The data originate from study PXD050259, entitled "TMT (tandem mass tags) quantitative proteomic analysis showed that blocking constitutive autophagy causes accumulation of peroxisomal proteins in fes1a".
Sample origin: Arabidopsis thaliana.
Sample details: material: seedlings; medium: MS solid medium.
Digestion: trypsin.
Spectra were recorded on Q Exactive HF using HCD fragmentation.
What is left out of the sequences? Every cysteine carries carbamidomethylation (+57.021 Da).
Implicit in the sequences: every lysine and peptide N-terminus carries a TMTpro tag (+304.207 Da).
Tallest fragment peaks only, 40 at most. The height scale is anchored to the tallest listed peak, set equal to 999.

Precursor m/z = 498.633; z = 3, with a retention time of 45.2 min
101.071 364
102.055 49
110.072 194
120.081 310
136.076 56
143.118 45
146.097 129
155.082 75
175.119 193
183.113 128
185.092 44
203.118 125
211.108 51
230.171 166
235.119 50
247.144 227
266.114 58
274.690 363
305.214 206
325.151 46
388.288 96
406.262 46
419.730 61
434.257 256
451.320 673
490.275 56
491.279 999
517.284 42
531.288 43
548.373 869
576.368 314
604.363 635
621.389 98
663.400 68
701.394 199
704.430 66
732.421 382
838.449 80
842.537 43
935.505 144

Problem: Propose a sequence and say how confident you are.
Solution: EGLQVDPK
Estimated confidence: secure
Alternatives: none in contention

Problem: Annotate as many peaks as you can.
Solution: y(1) at 451.320 | y(2) at 548.373 | y(2)^2 at 274.690 | y(3) at 663.400 | b(1) at 434.257 | b(2) at 491.279 | b(3) at 604.363 | b(4) at 732.421 | a(1) at 406.262 | a(3) at 576.368 | a(4) at 704.430 | immonium Q at 101.071 | immonium E at 102.055 | tag ion at 305.214

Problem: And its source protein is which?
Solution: Adenosylhomocysteinase 1 (SAHH1, O23255), residues 183 to 190; number of other genes with the same peptide: 3.

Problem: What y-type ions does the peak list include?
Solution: y1, y2 and y3.

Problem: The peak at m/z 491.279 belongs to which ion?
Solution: The signal at m/z 491.279 is annotated b(2): the first 2 residues (EG), charge 1+.

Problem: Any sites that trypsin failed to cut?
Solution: No, none.